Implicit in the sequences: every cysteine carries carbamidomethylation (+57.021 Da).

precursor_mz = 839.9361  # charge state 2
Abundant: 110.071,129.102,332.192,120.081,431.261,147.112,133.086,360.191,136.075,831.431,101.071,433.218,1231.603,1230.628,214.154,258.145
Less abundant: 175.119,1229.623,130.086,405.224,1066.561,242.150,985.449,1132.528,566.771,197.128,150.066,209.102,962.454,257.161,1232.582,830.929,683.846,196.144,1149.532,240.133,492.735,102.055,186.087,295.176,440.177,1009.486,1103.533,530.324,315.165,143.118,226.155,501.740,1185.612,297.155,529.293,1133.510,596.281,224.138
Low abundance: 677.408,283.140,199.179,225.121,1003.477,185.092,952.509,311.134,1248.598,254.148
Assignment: QLAHYNFQFVVGQK (near certain)
Molecular formula: C79H115N21O20; Error: -3.0 ppm; Share of listed intensity explained: 73%; Bond coverage: 10 of 13; From protein: Threonine--tRNA ligase, mitochondrial (TARS2, Q9BW92); Location: 661-674; Stretches of unproven order: Q1-L2, F7-Q8, G12-Q13
Peak assignments:
a1 101.071
immonium H 110.071
immonium F 120.081
y1-H2O 129.102
y1-NH3 130.086
immonium Y 136.075
y1 147.112
internal-GQ 186.087
internal-AH 209.102
a2 214.154
b2-H2O 224.138
b2-NH3 225.121
b2 242.150
y2-H2O 257.161
y2-NH3 258.145
b3-H2O 295.176
y3-NH3 315.165
y3 332.192
y4 431.261
b4-NH3 433.218
b8-H2O^2 492.735
b8^2 501.740
y5 530.324
b9-NH3^2 566.771
b5-NH3 596.281
y6 677.408
y11^2 683.846
prec-H2O^2 830.929
prec-NH3^2 831.431
y8 952.509
b8-NH3 985.449
y9 1066.561
b9-NH3 1132.528
b9 1149.532
y10 1229.623
b10-H2O 1230.628
b10-NH3 1231.603
b10 1248.598

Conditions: The biological source of the sample is Homo sapiens. Recorded for this sample: run type: fraction series; strain: MHCC97H; material: cells; health: hepatocellular carcinoma; method: Q Exactive, data-dependent LC-MS/MS. Peptide fragmentation: HCD.